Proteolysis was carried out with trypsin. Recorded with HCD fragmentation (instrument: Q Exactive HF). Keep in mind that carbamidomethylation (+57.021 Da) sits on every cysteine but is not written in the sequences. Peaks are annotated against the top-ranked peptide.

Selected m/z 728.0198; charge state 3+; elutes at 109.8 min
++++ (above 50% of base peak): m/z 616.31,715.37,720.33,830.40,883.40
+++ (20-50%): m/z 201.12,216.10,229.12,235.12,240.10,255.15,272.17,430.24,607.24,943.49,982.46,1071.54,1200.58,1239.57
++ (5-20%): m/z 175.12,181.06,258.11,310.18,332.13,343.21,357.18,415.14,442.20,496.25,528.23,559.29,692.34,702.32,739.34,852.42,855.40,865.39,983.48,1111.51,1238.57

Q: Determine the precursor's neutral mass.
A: The m/z less the proton mass (1.00728), all multiplied by 3, is 2181.038 Da.

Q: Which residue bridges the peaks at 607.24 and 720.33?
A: Observed 113.09, residue mass 113.08, matched to leucine or isoleucine (L/I).

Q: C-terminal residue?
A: R = arginine.

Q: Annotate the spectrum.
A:
m/z 175.12: y1
m/z 272.17: y2
m/z 343.21: y3
m/z 430.24: y4
m/z 559.29: y5
m/z 616.31: y6
m/z 715.37: y7
m/z 830.40: y8
m/z 943.49: y9
m/z 1071.54: y10
m/z 1200.58: y11
m/z 235.12: b2
m/z 607.24: b6
m/z 720.33: b7
m/z 883.40: b8
m/z 442.20: b8²⁺
m/z 982.46: b9
m/z 1111.51: b10
m/z 1239.57: b11
m/z 255.15: y2-NH3
m/z 332.13: b3-H2O
m/z 702.32: b7-H2O
m/z 865.39: b8-H2O
m/z 692.34: a7
m/z 855.40: a8
m/z 201.12: internal VE-CO
m/z 229.12: internal VE
m/z 240.10: internal EQ-H2O
m/z 258.11: internal EQ
m/z 357.18: internal VEQ

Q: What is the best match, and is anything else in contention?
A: HPDADALYVEQIDVGESAPR
Match confidence: 0.99
Alternatives: none

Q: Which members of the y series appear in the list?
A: y1, y2, y3, y4, y5, y6, y7, y8, y9, y10 and y11.